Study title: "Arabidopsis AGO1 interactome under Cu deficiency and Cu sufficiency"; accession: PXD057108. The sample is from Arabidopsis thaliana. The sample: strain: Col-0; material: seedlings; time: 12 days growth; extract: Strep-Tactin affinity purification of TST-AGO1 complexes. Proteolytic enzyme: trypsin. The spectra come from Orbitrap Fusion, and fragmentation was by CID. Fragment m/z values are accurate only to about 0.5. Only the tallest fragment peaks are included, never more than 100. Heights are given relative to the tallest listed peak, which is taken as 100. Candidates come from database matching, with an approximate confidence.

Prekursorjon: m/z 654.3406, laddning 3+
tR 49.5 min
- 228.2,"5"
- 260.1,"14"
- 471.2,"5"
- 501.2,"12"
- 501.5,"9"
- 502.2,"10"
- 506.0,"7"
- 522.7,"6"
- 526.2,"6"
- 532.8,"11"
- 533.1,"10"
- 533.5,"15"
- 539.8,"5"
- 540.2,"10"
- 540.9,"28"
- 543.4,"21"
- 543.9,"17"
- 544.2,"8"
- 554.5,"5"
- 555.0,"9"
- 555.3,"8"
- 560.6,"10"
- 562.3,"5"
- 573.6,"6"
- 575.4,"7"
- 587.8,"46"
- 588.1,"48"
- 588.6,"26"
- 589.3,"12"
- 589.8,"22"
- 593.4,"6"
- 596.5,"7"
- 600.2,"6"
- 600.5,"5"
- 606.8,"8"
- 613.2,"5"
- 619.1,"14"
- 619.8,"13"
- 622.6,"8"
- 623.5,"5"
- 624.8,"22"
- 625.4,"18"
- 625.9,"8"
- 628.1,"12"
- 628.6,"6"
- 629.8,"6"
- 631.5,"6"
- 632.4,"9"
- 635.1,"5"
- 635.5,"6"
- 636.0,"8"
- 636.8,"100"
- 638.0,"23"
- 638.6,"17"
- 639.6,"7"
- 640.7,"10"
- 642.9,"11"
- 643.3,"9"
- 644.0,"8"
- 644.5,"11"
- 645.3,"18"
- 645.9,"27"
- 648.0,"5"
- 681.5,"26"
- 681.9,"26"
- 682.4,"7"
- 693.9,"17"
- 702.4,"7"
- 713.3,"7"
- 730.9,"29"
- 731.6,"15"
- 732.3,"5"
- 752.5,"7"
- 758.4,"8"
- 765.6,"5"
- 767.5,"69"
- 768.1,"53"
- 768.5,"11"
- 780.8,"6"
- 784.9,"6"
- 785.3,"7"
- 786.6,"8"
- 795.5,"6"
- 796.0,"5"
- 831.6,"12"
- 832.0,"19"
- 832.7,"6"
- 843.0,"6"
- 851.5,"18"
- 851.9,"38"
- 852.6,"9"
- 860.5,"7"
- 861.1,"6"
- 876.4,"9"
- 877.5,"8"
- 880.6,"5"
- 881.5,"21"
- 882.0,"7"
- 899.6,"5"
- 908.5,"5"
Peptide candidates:
1. LEEEDAVLFEPWLKSR | probable, 90%
Elemental formula: C90H137N21O28
Theoretical neutral mass: 1959.9942 Da
Precursor mass error: +2.9 ppm
Intensity explained: 15%
Cleavages seen: 4 of 15
Residues whose order the peaks leave open: L1-E3, D5-L8, F9-P11, W12-R16
Fragment ions: 501.2 b4, 588.1 b10^2+ or y9^2+, 636.8 b11^2+, 730.9 y12^2+, 795.5 y13^2+, 899.6 b8